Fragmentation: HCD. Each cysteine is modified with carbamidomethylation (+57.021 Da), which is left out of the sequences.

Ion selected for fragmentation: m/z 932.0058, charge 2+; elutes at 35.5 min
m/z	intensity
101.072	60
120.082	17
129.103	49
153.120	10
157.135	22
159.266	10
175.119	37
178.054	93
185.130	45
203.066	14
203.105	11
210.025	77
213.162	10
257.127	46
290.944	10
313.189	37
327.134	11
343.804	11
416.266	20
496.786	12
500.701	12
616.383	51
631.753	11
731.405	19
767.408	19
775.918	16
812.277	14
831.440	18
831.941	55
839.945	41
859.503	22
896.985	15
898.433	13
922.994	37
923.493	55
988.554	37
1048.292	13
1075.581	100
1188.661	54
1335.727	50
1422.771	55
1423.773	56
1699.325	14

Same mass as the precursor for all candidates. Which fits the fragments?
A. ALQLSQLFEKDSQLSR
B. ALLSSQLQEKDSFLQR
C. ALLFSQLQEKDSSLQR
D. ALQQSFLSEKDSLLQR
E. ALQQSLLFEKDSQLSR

Answer: D
Ion types: b and y; matched: 5 for A, 4 for B, 4 for C, 14 for D and 7 for E.

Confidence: 0.99
Ions assigned:
m/z 1075.581: y9
m/z 101.072: imm Q
m/z 1423.773: y12 isotope
m/z 1422.771: y12
m/z 923.493: prec-NH3++
m/z 1188.661: y10
m/z 616.383: y5
m/z 1335.727: y11
m/z 257.127: internal QQ
m/z 185.130: b2
m/z 839.945: y14++
m/z 175.119: y1
m/z 313.189: b3
m/z 922.994: prec-H2O++
m/z 988.554: y8
m/z 859.503: y7
m/z 157.135: a2
m/z 416.266: y3
m/z 731.405: y6
m/z 767.408: y13-NH3++
m/z 831.440: y14-NH3++
m/z 120.082: imm F
m/z 775.918: y13++
m/z 203.066: internal DS